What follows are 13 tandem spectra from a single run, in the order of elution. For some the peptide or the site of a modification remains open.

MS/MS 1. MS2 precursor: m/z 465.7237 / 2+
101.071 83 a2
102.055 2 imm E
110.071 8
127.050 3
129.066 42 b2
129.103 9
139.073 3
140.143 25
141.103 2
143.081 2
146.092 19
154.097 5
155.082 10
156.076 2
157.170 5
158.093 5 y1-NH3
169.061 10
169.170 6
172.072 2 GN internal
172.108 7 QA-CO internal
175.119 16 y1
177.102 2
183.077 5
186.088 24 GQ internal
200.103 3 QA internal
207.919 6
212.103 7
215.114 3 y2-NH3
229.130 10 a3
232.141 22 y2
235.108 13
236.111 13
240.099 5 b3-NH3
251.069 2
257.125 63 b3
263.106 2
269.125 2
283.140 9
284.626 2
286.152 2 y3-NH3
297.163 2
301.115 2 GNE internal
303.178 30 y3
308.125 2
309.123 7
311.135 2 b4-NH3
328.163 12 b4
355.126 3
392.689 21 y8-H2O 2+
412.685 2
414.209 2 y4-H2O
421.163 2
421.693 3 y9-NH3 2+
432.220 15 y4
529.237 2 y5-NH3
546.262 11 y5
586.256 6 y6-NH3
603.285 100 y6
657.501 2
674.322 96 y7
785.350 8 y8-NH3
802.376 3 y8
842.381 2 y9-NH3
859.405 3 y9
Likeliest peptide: AGQAGNEAGR 99%
Cleavages seen: 9 of 9
Termini: one end was not made by the enzyme
Residues whose order the peaks leave open: none

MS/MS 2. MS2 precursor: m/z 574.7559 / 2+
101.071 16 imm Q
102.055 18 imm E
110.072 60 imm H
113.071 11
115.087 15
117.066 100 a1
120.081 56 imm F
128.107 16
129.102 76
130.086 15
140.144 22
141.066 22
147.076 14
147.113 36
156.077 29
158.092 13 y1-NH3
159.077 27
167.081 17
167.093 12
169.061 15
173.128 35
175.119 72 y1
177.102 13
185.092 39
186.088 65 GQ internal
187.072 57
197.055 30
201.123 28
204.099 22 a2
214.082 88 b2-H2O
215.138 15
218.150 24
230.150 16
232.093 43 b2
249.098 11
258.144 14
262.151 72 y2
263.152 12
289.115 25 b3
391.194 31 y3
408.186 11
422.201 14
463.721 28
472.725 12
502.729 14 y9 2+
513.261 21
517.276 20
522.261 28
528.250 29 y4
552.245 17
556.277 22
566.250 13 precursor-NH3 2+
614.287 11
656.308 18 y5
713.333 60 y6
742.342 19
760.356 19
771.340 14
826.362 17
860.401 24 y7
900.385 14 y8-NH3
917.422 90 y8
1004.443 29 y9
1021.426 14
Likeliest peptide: [Carbamidomethyl]-SSGFGQHESR 85%
Cleavages seen: 9 of 9
Residues whose order the peaks leave open: none

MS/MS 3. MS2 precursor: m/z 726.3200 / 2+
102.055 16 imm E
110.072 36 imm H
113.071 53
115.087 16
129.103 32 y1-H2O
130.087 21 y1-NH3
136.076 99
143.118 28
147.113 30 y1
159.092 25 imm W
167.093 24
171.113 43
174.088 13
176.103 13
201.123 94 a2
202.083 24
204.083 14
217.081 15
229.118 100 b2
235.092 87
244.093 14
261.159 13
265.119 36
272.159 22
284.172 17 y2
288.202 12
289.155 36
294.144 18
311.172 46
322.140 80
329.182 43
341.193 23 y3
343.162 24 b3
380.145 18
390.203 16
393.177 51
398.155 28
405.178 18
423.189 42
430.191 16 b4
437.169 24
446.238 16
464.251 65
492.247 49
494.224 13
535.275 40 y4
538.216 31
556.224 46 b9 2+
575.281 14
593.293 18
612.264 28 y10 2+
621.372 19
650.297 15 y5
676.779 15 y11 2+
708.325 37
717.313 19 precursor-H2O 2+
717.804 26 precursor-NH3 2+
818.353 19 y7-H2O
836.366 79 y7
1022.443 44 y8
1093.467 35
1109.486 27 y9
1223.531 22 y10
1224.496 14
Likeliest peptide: VENSWGEDH[Carbamidomethyl]GHK 70%

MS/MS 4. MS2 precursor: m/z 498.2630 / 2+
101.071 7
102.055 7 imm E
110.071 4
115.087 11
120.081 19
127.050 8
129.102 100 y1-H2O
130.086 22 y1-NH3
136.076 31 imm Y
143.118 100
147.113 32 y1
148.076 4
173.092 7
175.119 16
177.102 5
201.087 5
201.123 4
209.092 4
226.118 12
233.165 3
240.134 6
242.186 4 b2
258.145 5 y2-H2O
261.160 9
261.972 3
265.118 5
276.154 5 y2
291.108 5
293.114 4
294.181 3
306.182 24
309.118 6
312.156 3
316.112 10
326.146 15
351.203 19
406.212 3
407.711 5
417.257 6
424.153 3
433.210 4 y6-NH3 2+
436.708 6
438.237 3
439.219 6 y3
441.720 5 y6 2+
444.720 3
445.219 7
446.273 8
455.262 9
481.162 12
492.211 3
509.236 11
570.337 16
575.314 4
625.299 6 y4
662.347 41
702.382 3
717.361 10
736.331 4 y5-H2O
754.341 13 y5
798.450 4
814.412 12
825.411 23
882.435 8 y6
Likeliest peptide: IKEWYEK 90%
Cleavages seen: 6 of 6
Residues whose order the peaks leave open: none

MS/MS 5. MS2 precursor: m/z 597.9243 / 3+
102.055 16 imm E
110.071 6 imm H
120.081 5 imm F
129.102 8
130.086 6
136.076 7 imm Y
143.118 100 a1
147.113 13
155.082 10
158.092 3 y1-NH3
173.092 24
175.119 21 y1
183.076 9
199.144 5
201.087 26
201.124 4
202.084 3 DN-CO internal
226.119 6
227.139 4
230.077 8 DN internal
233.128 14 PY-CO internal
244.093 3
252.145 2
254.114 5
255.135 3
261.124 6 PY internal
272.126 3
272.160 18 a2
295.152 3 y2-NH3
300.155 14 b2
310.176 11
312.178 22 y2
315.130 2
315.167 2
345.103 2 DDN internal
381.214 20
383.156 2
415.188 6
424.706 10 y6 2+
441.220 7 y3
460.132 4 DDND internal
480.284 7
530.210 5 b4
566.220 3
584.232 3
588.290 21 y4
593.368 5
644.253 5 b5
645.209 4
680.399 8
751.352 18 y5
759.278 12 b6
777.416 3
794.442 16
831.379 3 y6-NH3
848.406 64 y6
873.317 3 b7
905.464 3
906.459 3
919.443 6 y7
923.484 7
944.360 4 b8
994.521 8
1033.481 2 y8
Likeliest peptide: [Carbamidomethyl]-IEDDNDNAPYFEHR 70%

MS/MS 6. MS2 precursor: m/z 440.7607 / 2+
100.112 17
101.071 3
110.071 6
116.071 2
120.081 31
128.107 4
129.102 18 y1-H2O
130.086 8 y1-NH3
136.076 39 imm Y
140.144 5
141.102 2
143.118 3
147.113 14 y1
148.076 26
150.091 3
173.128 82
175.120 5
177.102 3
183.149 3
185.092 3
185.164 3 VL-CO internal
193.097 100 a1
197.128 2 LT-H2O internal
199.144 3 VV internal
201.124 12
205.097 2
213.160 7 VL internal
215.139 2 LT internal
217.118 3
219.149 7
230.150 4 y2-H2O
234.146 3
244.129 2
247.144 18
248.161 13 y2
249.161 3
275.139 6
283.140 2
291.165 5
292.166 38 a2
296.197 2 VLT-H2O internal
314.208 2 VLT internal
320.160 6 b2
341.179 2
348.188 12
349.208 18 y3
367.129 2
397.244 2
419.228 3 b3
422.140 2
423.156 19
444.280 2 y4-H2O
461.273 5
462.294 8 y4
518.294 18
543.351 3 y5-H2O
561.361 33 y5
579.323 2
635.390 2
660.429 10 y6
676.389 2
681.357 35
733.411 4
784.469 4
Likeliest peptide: [Carbamidomethyl]-YVVLTTK 85%
Cleavages seen: 6 of 6
Residues whose order the peaks leave open: none

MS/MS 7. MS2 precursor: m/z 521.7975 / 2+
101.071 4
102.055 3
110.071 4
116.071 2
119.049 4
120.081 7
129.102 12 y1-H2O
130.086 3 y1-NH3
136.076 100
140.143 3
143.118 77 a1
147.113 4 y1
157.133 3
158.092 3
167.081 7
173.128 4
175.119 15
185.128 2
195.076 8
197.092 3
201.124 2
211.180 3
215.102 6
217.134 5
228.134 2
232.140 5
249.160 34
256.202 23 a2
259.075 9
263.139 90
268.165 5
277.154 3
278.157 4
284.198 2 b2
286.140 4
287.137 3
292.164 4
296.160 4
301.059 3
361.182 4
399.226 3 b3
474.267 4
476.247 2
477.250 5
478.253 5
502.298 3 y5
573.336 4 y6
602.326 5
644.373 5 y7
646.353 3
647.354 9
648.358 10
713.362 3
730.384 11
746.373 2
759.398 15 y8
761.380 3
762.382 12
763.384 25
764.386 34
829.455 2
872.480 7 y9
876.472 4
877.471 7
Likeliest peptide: [Carbamidomethyl]-ILDAAGANLK 75%

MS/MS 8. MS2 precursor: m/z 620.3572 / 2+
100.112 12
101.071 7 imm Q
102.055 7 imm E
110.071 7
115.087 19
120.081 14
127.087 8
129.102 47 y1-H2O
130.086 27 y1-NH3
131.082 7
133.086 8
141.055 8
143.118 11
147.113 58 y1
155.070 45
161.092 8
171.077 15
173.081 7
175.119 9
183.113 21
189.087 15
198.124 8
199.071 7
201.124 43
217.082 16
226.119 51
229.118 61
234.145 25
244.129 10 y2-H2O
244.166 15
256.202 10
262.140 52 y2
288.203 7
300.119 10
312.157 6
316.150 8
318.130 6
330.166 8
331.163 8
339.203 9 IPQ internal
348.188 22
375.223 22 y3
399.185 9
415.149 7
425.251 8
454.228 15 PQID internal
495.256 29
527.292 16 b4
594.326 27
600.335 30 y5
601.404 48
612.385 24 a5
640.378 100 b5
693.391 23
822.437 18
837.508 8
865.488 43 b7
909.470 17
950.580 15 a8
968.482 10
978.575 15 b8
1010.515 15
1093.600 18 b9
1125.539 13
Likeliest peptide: [Carbamidomethyl]-RIEAIPQIDK 40%; alternatively RIE[Carbamidomethyl]AIPQIDK 20%

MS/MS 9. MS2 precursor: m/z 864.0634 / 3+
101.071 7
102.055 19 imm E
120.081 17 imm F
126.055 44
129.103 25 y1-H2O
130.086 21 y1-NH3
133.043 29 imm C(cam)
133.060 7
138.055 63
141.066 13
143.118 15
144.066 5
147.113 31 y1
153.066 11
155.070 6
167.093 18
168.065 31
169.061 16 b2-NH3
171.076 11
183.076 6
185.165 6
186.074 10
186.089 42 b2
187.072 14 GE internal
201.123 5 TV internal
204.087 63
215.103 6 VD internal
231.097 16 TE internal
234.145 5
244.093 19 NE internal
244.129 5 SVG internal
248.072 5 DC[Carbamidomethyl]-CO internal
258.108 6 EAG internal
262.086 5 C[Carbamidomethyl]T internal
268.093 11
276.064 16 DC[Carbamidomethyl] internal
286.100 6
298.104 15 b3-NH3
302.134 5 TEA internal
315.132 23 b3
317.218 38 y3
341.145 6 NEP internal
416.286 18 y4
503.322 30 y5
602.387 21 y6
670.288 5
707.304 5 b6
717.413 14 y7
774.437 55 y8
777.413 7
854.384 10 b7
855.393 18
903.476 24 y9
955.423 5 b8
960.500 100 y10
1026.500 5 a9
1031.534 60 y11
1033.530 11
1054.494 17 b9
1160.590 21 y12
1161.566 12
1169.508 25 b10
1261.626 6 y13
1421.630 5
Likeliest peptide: ANEPTH[Carbamidomethyl]FTVDC[Carbamidomethyl]TEAGEGDVSVGIK 70%

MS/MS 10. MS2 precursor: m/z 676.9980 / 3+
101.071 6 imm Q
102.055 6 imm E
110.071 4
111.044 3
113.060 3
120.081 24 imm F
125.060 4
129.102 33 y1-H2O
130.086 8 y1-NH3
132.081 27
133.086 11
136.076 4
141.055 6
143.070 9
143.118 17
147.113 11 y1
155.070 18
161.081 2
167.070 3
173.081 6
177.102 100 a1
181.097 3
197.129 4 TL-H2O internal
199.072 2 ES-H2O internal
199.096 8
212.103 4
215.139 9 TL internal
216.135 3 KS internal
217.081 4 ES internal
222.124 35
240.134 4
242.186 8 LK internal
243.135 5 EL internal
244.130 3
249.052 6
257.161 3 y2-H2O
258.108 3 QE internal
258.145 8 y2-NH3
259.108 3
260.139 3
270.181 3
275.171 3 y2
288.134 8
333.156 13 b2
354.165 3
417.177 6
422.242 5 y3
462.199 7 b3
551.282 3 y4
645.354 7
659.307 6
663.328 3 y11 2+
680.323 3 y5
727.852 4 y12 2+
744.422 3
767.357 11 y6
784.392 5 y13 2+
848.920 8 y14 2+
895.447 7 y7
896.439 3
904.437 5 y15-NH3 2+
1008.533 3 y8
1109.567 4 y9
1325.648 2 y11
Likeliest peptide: [Carbamidomethyl]-FQELESETLKSEEFQK 70%

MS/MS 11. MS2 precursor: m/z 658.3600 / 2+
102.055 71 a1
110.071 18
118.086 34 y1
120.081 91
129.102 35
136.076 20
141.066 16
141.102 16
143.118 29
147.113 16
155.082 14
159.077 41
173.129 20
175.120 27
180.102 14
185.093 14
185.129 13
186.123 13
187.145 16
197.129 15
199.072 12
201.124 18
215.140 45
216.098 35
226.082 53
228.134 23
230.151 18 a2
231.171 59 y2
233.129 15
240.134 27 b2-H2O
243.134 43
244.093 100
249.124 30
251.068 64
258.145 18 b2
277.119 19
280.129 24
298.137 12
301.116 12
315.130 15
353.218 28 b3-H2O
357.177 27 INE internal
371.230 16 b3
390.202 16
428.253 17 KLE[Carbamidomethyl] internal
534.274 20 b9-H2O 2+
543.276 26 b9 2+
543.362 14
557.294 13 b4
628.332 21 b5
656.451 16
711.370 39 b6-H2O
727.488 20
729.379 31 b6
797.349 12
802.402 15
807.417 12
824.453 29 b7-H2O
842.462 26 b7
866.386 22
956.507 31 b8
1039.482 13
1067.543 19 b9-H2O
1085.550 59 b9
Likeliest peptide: EKLE[Carbamidomethyl]ATINELV 75%

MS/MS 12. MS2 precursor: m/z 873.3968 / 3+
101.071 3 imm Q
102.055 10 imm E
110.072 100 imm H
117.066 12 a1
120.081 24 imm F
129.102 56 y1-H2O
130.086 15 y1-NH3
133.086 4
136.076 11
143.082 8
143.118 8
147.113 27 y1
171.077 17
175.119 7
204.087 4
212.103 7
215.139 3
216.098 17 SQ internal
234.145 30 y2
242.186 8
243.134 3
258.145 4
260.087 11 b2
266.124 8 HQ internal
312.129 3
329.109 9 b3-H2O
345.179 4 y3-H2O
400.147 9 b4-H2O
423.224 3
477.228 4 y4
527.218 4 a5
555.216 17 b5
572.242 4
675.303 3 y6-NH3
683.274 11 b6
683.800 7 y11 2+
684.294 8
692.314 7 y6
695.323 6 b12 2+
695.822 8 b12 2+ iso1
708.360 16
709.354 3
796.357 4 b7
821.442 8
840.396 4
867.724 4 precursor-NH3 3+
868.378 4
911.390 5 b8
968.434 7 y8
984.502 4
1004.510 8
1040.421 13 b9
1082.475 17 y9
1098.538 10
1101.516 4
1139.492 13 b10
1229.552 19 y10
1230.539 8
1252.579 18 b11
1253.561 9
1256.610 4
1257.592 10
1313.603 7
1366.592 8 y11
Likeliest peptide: [Carbamidomethyl]-SDSAHQIDEVLHFNEFSQNESK 70%

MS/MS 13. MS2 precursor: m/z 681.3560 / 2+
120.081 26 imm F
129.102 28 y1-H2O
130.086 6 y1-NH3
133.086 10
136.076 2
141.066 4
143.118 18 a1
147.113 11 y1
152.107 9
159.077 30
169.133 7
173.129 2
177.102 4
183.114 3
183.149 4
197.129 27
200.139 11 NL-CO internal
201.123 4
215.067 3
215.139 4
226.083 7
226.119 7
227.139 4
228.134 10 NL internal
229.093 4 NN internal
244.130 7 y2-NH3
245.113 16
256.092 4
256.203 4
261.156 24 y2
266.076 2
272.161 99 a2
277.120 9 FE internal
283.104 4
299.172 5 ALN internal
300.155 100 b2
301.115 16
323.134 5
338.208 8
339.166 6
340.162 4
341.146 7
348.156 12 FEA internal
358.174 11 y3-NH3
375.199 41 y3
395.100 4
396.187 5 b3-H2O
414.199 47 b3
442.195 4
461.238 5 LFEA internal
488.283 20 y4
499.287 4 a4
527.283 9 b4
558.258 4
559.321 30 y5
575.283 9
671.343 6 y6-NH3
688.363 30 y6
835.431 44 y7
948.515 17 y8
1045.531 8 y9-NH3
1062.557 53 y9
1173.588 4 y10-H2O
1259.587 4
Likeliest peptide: [Carbamidomethyl]-LENLFEALNNK 60%; alternatively LE[Carbamidomethyl]NLFEALNNK 15%

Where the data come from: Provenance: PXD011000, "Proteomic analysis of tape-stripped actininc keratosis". Species: Homo sapiens. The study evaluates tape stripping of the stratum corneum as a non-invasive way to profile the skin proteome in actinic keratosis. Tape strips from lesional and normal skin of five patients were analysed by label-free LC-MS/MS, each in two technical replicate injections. Recorded for this sample: material: skin stratum corneum (tape strip); clinical group: actinic keratosis lesion. The digest was prepared with trypsin. Instrument: Q Exactive; fragmentation: HCD.